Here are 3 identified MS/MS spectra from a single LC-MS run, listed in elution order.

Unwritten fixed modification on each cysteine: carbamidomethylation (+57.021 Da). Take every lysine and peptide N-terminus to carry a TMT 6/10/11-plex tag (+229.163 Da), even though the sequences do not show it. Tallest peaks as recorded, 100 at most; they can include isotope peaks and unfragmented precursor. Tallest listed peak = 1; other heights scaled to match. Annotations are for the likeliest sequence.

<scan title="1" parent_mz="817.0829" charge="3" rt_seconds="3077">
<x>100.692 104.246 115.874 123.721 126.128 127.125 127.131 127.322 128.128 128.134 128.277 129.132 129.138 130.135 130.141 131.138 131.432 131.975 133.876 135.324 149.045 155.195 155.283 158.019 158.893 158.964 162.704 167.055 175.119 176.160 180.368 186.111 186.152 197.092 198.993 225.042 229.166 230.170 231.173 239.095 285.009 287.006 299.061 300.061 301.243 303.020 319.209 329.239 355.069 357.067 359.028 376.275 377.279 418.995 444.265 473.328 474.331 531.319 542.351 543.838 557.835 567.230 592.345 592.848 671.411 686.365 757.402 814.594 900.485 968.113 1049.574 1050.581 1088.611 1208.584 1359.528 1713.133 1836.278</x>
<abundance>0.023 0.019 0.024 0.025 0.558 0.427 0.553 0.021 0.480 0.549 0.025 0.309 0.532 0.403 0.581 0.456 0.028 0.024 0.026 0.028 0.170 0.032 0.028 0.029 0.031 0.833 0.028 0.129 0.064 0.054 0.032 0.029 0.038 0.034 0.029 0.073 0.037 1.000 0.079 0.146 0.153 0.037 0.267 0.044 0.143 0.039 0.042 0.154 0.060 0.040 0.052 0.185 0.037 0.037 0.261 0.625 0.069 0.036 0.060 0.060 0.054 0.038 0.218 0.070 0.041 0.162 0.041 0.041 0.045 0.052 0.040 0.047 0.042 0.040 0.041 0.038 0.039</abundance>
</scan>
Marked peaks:
* 376.275 = y1
* 473.328 = y2
* 329.239 = b1
* 444.265 = b2
* 686.365 = b4
* 757.402 = b5
* 557.835 = b6^2
* 542.351 = y3-H3PO4
* 592.345 = b7-H3PO4^2
* 301.243 = a1
* 230.170 = whole tag
* 126.128 = tag reporter
* 127.125 = tag reporter
* 127.131 = tag reporter
* 128.128 = tag reporter
* 128.134 = tag reporter
* 129.132 = tag reporter
* 129.138 = tag reporter
* 130.135 = tag reporter
* 130.141 = tag reporter
* 131.138 = tag reporter
* 231.173 = whole tag 13C
* 377.279 = y1 13C
* 474.331 = y2 13C
* 592.848 = b7-H3PO4^2 13C
Sequence: VDNQAKS[Phospho]PTTTQS[Phospho]PK
Match probability: 85%
Other candidates: none in contention
Cleavages seen: 7 of 14; Organism: Homo sapiens

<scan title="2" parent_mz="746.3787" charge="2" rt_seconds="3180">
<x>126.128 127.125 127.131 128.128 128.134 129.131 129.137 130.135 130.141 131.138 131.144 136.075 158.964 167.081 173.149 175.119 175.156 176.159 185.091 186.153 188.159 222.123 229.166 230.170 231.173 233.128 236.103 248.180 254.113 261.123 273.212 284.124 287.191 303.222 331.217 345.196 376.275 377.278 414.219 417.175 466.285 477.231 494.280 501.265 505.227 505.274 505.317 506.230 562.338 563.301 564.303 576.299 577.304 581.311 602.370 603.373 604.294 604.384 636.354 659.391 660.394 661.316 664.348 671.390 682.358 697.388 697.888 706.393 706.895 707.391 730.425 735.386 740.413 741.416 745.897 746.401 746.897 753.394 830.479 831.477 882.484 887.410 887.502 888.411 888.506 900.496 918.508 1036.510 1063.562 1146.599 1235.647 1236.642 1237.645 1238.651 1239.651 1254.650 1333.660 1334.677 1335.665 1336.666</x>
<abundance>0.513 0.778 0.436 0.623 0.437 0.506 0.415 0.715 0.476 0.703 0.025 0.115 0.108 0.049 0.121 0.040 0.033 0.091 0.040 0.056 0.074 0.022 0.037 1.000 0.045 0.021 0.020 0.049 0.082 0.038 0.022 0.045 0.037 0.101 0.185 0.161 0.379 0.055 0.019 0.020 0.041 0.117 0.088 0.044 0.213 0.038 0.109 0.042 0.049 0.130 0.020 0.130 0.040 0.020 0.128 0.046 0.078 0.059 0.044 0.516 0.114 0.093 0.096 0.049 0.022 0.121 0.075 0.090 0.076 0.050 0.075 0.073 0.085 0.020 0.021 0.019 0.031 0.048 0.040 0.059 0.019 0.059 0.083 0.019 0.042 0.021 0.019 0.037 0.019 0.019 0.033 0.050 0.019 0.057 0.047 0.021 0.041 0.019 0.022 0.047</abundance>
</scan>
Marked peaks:
* 376.275 = y1
* 505.317 = y2
* 562.338 = y3
* 659.391 = y4
* 730.425 = y5
* 831.477 = y6
* 331.217 = b1
* 494.280 = b2
* 900.496 = y7-H3PO4
* 1063.562 = y8-H3PO4
* 563.301 = b3-H3PO4
* 664.348 = b4-H3PO4
* 735.386 = b5-H3PO4
* 303.222 = a1
* 466.285 = a2
* 697.388 = p-H3PO4^2
* 284.124 = internal PGE
* 136.075 = immonium Y
* 230.170 = whole tag
* 126.128 = tag reporter
* 127.125 = tag reporter
* 127.131 = tag reporter
* 128.128 = tag reporter
* 128.134 = tag reporter
* 129.131 = tag reporter
* 129.137 = tag reporter
* 130.135 = tag reporter
* 130.141 = tag reporter
* 131.138 = tag reporter
* 131.144 = tag reporter
* 231.173 = whole tag 13C
* 377.278 = y1 13C
* 564.303 = b3-H3PO4 13C
* 660.394 = y4 13C
* 697.888 = p-H3PO4^2 13C
Sequence: TYS[Phospho]TAPGEK
Match probability: 90%
Other candidates: TYST[Phospho]APGEK, 10%
These differ only in where the modification sits.
Cleavages seen: 8 of 8; Organism: Homo sapiens
Likely co-fragmented peptide: DCVGPEVEK, charge 2, m/z 745.90; its peaks: b2 505.227, b3 604.294, y3 604.384, b4 661.316, y5 830.479, b6 887.410, y6 887.502, y8 1146.599

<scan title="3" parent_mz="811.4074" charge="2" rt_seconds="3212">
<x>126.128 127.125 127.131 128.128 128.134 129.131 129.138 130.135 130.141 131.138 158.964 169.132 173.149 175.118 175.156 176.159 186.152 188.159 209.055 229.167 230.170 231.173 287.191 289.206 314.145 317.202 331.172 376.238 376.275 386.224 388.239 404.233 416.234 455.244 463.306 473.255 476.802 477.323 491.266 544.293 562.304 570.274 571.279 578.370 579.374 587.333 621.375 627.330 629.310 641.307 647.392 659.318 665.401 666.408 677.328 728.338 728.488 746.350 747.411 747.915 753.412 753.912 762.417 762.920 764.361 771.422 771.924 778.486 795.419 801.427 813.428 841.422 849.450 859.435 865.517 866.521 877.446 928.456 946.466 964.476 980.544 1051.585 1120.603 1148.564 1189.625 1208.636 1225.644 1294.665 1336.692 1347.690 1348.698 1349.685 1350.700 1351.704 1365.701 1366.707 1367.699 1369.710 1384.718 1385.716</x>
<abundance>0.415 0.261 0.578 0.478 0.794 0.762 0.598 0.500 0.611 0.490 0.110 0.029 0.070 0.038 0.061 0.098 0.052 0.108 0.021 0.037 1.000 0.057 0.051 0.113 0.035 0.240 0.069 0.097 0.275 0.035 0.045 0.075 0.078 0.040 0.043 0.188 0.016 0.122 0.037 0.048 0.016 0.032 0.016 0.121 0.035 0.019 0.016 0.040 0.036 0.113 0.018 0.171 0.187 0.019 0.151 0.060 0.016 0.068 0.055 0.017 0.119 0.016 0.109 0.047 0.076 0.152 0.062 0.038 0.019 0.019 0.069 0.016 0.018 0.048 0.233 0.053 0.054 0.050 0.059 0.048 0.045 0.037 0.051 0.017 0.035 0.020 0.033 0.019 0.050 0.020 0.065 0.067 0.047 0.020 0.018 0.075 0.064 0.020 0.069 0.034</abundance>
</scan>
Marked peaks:
* 376.275 = y1
* 477.323 = y2
* 578.370 = y3
* 665.401 = y4
* 778.486 = y5
* 865.517 = y6
* 980.544 = y7
* 1051.585 = y8
* 317.202 = b1
* 404.233 = b2
* 647.392 = y4-H2O
* 1120.603 = y9-H3PO4
* 386.224 = b2-H2O
* 473.255 = b3-H3PO4
* 544.293 = b4-H3PO4
* 659.318 = b5-H3PO4
* 746.350 = b6-H3PO4
* 859.435 = b7-H3PO4
* 946.466 = b8-H3PO4
* 1148.564 = b10-H3PO4
* 289.206 = a1
* 376.238 = a2
* 762.417 = p-H3PO4^2
* 230.170 = whole tag
* 126.128 = tag reporter
* 127.125 = tag reporter
* 127.131 = tag reporter
* 128.128 = tag reporter
* 128.134 = tag reporter
* 129.131 = tag reporter
* 129.138 = tag reporter
* 130.135 = tag reporter
* 130.141 = tag reporter
* 131.138 = tag reporter
* 231.173 = whole tag 13C
* 579.374 = y3 13C
* 666.408 = y4 13C
* 762.920 = p-H3PO4^2 13C
* 866.521 = y6 13C
Sequence: SSS[Phospho]ADSLSTTK
Match probability: 98%
Other candidates: none in contention
Cleavages seen: 10 of 10; Organism: Homo sapiens

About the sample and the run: Species of origin: Homo sapiens. The study asks how melanoma-secreted factors change tumor-associated and peripheral blood B cells. EBV-immortalized B cells from melanoma patients were cultured in autologous melanoma-conditioned medium or control (mock) medium and profiled by TMT-labelled proteomics and phosphoproteomics alongside RNA-seq. Digestion was done with trypsin. Spectra were acquired by HCD fragmentation; the instrument was Orbitrap Fusion Lumos.